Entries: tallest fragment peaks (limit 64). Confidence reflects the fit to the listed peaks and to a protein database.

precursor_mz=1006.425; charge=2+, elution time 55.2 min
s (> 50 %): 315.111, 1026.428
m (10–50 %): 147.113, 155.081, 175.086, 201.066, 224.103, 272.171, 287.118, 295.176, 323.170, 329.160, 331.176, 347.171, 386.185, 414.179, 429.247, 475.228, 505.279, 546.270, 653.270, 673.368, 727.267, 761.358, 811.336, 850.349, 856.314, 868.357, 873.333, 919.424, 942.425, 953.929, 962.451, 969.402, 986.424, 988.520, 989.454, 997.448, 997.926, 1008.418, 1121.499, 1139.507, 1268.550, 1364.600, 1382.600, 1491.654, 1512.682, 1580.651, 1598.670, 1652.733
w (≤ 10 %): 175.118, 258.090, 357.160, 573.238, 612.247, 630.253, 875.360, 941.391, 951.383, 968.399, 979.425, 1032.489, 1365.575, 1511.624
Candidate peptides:
  GPC[Carbamidomethyl]VSENEIGTGGTC[Carbamidomethyl]QW[Dioxidation]K (90%)
Elemental formula: C81H126N24O32S2 | Bonds covered: 13 of 17 | Protein match: Protein transport protein Sec23A (Sec23a, Q01405) | Residues: 430-447 | Protein's organism: Mus musculus | Neutral mass: 2010.835 Da
Peak annotations: y1 147.11, b2 155.08, int PC[Carbamidomethyl] 258.09, a3 287.12, b3 315.11, y2-H2O 347.17, int PC[Carbamidomethyl]V 357.16, a4 386.19, b4 414.18, y3-H2O 475.23, b6-H2O 612.25, b6 630.25, y4 653.27, b7-NH3 727.27, y6 811.34, y7-H2O 850.35, b8-NH3 856.31, y7 868.36, b8 873.33, y8-H2O 951.38, b9-H2O 968.40, y8 969.40, b9 986.42, y9-H2O 1008.42, y9 1026.43, y10-H2O 1121.50, y10 1139.51, y11 1268.55, y12-H2O 1364.60, y12-NH3 1365.58, y12 1382.60, y13 1511.62, y14-H2O 1580.65, y14 1598.67

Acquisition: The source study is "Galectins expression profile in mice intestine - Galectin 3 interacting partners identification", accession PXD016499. Taxonomy: Mus musculus. Sample conditions: strain: C57BL/6; material: jejunum enterocytes. Digestion protease: trypsin. Ion dissociation was performed by HCD.